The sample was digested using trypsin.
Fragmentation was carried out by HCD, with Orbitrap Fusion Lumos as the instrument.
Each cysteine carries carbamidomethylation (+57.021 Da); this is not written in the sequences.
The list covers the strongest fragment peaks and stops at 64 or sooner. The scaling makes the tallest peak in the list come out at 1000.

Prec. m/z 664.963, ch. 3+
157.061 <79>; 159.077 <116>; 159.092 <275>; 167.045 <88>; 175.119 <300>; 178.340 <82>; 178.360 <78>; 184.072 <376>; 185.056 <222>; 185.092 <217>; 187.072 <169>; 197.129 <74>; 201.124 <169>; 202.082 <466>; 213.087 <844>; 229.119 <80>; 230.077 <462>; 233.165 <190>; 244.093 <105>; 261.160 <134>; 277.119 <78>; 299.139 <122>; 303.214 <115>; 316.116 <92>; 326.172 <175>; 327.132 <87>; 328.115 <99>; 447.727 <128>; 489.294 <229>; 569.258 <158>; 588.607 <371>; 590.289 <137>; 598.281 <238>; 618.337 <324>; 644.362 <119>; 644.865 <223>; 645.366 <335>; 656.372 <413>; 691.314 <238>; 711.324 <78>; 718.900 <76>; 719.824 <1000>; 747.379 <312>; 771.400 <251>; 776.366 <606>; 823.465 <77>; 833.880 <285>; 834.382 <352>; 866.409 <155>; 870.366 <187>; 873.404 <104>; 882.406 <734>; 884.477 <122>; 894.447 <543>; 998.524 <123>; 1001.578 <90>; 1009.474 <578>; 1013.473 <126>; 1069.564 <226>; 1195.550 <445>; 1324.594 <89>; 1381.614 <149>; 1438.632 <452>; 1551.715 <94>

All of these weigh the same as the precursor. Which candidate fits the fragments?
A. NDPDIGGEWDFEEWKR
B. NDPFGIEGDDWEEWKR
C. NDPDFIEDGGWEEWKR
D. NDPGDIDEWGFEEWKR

Answer: A
Matched b and y ions by option: 21 for A, 9 for B, 11 for C and 13 for D.

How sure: very strong, 99%
What each peak is:
- y1, 175.119
- y2, 303.214
- y3, 489.294
- y4, 618.337
- y5, 747.379
- y6, 894.447
- y6^2, 447.727
- y7, 1009.474
- y8, 1195.550
- y8^2, 598.281
- y9, 1324.594
- y10, 1381.614
- y10^2, 691.314
- y11, 1438.632
- y11^2, 719.824
- y12, 1551.715
- y12^2, 776.366
- y13^2, 833.880
- y14^2, 882.406
- y14^3, 588.607
- b2, 230.077
- b3, 327.132
- y14-H2O^2, 873.404
- a2, 202.082
- DP-CO internal, 185.092
- DI-CO internal, 201.124
- DP internal, 213.087
- DI internal, 229.119
- GGE internal, 244.093
- FE internal, 277.119
- PDI internal, 326.172
- DPD internal, 328.115
- PDIGGE internal, 569.258
- W immonium, 159.092
- y13^2 isotope, 834.382
Likely also present: DAEFFEWQEK/2 at m/z 664.79, with b2 187.072, b3 316.116, y4 590.289, y6 866.409, y7 1013.473